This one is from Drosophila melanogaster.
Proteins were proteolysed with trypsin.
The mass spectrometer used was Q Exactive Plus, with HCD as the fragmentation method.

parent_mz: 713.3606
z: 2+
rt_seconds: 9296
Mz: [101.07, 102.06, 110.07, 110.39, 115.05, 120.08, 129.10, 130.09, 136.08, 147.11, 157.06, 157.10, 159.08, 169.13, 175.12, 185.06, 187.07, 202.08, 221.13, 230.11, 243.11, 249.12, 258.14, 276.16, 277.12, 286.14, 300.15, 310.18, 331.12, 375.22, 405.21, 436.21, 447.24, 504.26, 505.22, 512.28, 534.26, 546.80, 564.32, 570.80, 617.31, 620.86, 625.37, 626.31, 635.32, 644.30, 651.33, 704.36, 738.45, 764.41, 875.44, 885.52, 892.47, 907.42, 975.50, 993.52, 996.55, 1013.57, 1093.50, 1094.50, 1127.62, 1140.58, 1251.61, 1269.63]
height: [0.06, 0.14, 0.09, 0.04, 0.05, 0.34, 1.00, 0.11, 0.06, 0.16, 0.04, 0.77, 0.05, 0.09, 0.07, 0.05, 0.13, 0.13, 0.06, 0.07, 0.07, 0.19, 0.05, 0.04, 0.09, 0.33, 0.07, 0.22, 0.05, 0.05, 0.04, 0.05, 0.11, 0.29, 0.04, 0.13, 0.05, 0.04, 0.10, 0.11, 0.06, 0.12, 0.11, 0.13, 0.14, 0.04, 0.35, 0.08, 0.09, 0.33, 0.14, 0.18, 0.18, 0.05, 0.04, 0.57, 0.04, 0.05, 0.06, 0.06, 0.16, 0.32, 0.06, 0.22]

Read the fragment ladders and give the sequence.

At charge 2+, a precursor m/z of 713.3606 gives a neutral mass of 1424.707 Da.

The y series is read from the C-terminus and starts from water plus a proton (19.018):
y1 147.11: +128.09 = K
y2 310.18: +163.07 = Y
y3 447.24: +137.06 = H
y4 504.26: +57.02 = G
y5 651.33: +147.07 = F
y6 764.41: +113.08 = L/I
y7 892.47: +128.06 = Q
y8 993.52: +101.05 = T
y9 1140.58: +147.06 = F
y10 1269.63: +129.05 = E
Step from the last y ion to MH+: 156.08 = a gap (could be R, or G + V, in either order)

Take a proton (1.007) as the start and read the b series from the N-terminus:
b(n) 157.10: +156.09 = a gap (could be R, or G + V, in either order)
b(n) 286.14: +129.04 = E
b(n) 534.26: +248.12 = a gap (could be F + T, in either order)

That gives [gap 156.09]EFTQLFGHYK; these steps do not settle the rest. L = Leu or Ile.

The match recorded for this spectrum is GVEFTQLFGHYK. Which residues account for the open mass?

156.09 = GV (calculated 156.090)
Total: 1424.709 Da calculated, 1424.707 Da from the precursor.

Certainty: 99%
Annotated peaks:
147.11,y1
310.18,y2
447.24,y3
504.26,y4
651.33,y5
764.41,y6
892.47,y7
993.52,y8
1140.58,y9
570.80,y9++
1269.63,y10
635.32,y10++
157.10,b2
286.14,b3
534.26,b5
130.09,y1-NH3
875.44,y7-NH3
975.50,y8-H2O
1251.61,y10-H2O
626.31,y10-H2O++
644.30,b6-H2O
129.10,a2
258.14,a3
704.36,parent-H2O++
221.13,internal FT-CO
230.11,internal TQ
249.12,internal FT
277.12,internal EF
505.22,internal FGHY
101.07,imm(Q)
102.06,imm(E)
110.07,imm(H)
120.08,imm(F)
136.08,imm(Y)
Further peaks fit a co-eluting peptide: DAINQFIIHVEK, charge 2, m/z 713.89; its peaks: b2 187.07, y2 276.16, b3 300.15, y3 375.22, y4 512.28, y5 625.37, y6 738.45, y7 885.52, y9 1127.62